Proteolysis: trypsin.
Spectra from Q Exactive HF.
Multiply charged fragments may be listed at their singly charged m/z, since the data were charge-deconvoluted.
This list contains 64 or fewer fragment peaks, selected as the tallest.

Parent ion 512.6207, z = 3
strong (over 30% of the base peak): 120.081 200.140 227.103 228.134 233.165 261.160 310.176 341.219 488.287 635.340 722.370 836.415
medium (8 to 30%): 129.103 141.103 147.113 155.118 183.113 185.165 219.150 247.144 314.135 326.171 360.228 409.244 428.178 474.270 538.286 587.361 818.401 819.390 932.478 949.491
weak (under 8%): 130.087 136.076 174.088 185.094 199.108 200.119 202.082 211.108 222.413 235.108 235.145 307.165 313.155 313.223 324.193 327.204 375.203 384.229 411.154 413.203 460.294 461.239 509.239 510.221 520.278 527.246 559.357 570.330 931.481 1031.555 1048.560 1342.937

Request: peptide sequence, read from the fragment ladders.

The precursor, m/z 512.6207 with charge state 3+, has neutral mass 1534.840 Da.

Here is the y series, read from the C-terminus and starting from water plus a proton (19.018):
y1 147.113: +128.095 = K
y2 310.176: +163.063 = Y
y3 409.244: +99.068 = V
y4 538.286: +129.042 = E
y5 635.340: +97.054 = P
y6 722.370: +87.030 = S
y7 836.415: +114.045 = N
y8 949.491: +113.076 = L/I
y9 1048.560: +99.069 = V
From the last y ion to the intact peptide (MH+): 487.29 = an open gap

The b series is read from the N-terminus and starts from a proton (1.007):
b2 228.134: +227.127 = a gap that may be A + R, or L/I + N, or Q + V (this step gives no order)
b3 341.219: +113.085 = L/I
b4 488.287: +147.068 = F
b5 587.361: +99.074 = V

What the steps support is [227.127 Da]LFVLNSPEVYK; they leave the rest open. Read L as L or I.

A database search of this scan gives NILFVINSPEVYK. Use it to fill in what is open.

227.127 Da is NI, whose residues add up to 227.127.
The peptide's calculated mass is 1534.840 Da.

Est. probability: 0.99
Fragment ions: 147.113 -> y1 | 310.176 -> y2 | 409.244 -> y3 | 538.286 -> y4 | 635.340 -> y5 | 722.370 -> y6 | 836.415 -> y7 | 949.491 -> y8 | 1048.560 -> y9 | 228.134 -> b2 | 341.219 -> b3 | 488.287 -> b4 | 587.361 -> b5 | 129.103 -> y1-H2O | 130.087 -> y1-NH3 | 520.278 -> y4-H2O | 818.401 -> y7-H2O | 819.390 -> y7-NH3 | 931.481 -> y8-H2O | 932.478 -> y8-NH3 | 211.108 -> b2-NH3 | 324.193 -> b3-NH3 | 570.330 -> b5-NH3 | 200.140 -> a2 | 313.223 -> a3 | 460.294 -> a4 | 559.357 -> a5 | 174.088 -> internal NS-CO | 185.094 -> internal SP | 199.108 -> internal PE-CO | 202.082 -> internal NS | 219.150 -> internal FV-CO | 227.103 -> internal PE | 233.165 -> internal LF-CO | 247.144 -> internal FV | 261.160 -> internal LF | 314.135 -> internal SPE | 326.171 -> internal PEV | 327.204 -> internal VIN | 360.228 -> internal LFV | 413.203 -> internal SPEV | 428.178 -> internal NSPE | 474.270 -> internal FVIN | 120.081 -> Imm-F | 136.076 -> Imm-Y